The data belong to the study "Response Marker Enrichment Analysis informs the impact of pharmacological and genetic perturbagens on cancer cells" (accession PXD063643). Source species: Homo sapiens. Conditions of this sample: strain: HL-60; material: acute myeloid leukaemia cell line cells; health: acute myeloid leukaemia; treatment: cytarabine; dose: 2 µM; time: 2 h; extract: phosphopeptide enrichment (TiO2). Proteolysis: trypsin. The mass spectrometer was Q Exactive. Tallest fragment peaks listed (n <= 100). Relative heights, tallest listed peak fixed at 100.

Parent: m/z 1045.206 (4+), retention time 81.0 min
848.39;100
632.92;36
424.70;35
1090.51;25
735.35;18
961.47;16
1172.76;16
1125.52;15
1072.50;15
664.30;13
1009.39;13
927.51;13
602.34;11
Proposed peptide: DPSVDITQDLVDESEEERFDDMSS(ph)PGLELPSC(cam)ELSR picked at isotope +1
P(correct): 30%
Competing matches: DPSVDITQDLVDESEEERFDDMS(ph)SPGLELPSC(cam)ELSR picked at isotope +1 (10%); DPS(ph)VDITQDLVDESEEERFDDMSSPGLELPSC(cam)ELSR picked at isotope +1 (5%); DPSVDITQDLVDES(ph)EEERFDDMSSPGLELPSC(cam)ELSR picked at isotope +1 (5%); something unlisted (50%)
Annotated peaks (top candidate):
664.30	y5
848.39	y7 +PS
424.70	y7(2+)
961.47	y8 +L
1090.51	y9 +E
1072.50	y9-H2O